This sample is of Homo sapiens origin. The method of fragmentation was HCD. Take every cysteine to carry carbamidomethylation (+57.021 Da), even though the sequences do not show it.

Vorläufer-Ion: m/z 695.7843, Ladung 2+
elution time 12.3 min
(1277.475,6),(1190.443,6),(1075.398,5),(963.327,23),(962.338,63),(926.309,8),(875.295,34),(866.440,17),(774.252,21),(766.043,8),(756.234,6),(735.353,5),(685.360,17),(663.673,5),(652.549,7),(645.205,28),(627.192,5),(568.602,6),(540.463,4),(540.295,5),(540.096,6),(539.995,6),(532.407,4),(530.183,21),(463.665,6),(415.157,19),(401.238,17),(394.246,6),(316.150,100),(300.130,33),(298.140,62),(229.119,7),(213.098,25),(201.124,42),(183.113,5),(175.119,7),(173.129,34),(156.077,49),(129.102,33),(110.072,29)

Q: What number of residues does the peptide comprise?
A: Residues: 13.

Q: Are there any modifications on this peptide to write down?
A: No modification to report.

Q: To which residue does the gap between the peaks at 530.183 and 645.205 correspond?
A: Gap of 115.022 observed, consistent with residue mass 115.027 for aspartate (D).

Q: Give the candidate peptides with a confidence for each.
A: LSDLSTEDDDSGH
Match probability: 0.99
Alternative assignments: none close

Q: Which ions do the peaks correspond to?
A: {"156.077": "y(1)", "213.098": "y(2)", "300.130": "y(3)", "415.157": "y(4)", "530.183": "y(5)", "645.205": "y(6)", "774.252": "y(7)", "875.295": "y(8)", "962.338": "y(9)", "1190.443": "y(11)", "1277.475": "y(12)", "201.124": "b(2)", "316.150": "b(3)", "183.113": "b(2)-H2O", "298.140": "b(3)-H2O", "173.129": "a(2)", "229.119": "int DL", "110.072": "immonium H"}